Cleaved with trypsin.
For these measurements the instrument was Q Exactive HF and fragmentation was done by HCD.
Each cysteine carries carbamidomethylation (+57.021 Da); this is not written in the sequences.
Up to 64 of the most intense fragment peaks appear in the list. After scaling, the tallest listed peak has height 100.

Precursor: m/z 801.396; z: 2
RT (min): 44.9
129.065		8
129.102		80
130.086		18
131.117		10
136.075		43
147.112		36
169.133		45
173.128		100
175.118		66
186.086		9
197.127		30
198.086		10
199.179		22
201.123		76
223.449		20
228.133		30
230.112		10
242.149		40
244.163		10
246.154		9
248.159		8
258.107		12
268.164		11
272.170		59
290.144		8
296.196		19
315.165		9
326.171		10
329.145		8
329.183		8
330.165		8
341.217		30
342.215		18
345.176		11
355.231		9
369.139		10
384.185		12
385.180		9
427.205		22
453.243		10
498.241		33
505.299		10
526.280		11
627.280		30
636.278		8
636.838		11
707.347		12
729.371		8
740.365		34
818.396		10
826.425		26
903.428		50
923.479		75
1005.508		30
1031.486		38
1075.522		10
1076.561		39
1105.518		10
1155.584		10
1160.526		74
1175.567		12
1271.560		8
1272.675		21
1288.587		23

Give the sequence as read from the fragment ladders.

Precursor neutral mass is 1600.777 Da (m/z 801.396, charge state 2+).

Series: y; read from: C-terminus; start: water plus a proton (19.018):
y1 175.118: +156.100 = R
y2 290.144: +115.026 = D
y3 427.205: +137.061 = H
y4 498.241: +71.036 = A
y5 627.280: +129.039 = E
y6 740.365: +113.085 = L/I
y7 903.428: +163.063 = Y
y8 1031.486: +128.058 = Q
y9 1160.526: +129.040 = E
y10 1288.587: +128.061 = Q
Gap between the last y ion and the whole peptide (MH+): 313.20 = a gap that this step does not resolve

What the steps support is <gap 313.20>QEQYLEAHDR; they leave the rest open. Mass does not tell L from I, so L stands for either.

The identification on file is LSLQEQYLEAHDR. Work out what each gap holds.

313.20 = LSL (calculated 313.200)
Peptide mass: 1600.785 Da (calculated).

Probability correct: 0.99
Peak identities:
imm(Y)	136.075
a2+	173.128
y1+	175.118
b2+	201.123
int(QE-CO)	230.112
int(LQ)	242.149
int(QE)	258.107
y2+	290.144
b3-H2O+	296.196
y3+	427.205
y4+	498.241
y5+	627.280
y10-NH3++	636.278
y6+	740.365
y7+	903.428
y8+	1031.486
y9+	1160.526
y10-NH3+	1271.560
y10+	1288.587